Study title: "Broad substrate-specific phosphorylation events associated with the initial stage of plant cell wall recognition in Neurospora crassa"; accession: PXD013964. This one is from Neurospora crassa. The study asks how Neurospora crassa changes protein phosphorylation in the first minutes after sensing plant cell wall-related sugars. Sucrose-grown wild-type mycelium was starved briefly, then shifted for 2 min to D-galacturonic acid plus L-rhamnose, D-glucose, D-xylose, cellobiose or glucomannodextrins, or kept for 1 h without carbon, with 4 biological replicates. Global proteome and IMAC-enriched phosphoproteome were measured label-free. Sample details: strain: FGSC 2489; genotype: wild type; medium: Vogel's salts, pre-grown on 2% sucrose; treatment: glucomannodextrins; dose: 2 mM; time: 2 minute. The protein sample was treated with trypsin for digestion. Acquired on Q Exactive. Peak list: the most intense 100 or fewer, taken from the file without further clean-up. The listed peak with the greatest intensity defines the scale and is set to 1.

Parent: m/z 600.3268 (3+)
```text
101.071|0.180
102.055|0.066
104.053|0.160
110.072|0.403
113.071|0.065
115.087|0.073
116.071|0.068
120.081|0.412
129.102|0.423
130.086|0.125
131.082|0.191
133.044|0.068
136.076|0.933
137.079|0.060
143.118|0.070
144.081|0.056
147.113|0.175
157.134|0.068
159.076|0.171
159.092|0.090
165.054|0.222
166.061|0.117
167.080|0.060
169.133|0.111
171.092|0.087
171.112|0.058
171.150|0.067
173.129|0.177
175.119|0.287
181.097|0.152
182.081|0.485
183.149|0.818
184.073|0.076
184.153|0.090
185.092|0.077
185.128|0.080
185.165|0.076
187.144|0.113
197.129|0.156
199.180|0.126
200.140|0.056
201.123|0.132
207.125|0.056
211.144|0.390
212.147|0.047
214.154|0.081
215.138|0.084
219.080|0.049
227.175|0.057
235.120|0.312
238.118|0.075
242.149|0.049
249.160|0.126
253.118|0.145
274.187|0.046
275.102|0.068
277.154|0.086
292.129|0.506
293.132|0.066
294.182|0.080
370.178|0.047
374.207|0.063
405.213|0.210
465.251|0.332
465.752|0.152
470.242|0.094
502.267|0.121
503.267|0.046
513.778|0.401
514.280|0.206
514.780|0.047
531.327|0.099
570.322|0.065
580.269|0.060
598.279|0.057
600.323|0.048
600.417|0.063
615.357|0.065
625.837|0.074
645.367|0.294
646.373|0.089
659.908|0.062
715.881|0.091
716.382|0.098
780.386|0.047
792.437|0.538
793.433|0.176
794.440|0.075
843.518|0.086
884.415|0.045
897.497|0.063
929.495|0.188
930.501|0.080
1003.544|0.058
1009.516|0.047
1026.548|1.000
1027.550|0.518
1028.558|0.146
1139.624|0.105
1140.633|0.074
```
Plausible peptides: {"ASPLYQLPHFNSAVVR": "99%"}
Modified residues: none
Precursor mass error: +3.3 ppm
Share of listed intensity explained: 68%
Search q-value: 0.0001
From protein: Translocation complex component (NCU00169, Q7RXN9)
Location: 380-395
Neutral mass: 1797.959 Da
What each peak is: 175.12 y1, 274.19 y2, 531.33 y5, 645.37 y6, 792.44 y7, 929.50 y8, 465.25 y8(2+), 1026.55 y9, 513.78 y9(2+), 1139.62 y10, 570.32 y10(2+), 715.88 y12(2+), 159.08 b2, 1009.52 y9-17, 625.84 y11-17(2+), 238.12 b3-18, 131.08 a2, 600.32 precursor(3+), 143.12 internal AV-28, 167.08 internal SP-18, 171.11 internal AV, 183.15 internal PL-28, 185.09 internal SP, 207.13 internal PH-28, 211.14 internal PL, 214.15 internal QL-28, 235.12 internal PH, 242.15 internal QL, 249.16 internal LY-28, 277.15 internal LY, 292.13 internal YQ, 374.21 internal PLY, 405.21 internal LYQ, 502.27 internal PLYQ, 101.07 Q immonium, 110.07 H immonium, 120.08 F immonium, 136.08 Y immonium, 137.08 Y immonium iso1, 184.15 internal PL-28 iso1, 212.15 internal PL iso1, 293.13 internal YQ iso1, 465.75 y8(2+) iso1, 503.27 internal PLYQ iso1, 514.28 y9(2+) iso1, 514.78 y9(2+) iso2, 646.37 y6 iso1, 716.38 y12(2+) iso1, 930.50 y8 iso1, 1027.55 y9 iso1, 1028.56 y9 iso2, 1140.63 y10 iso1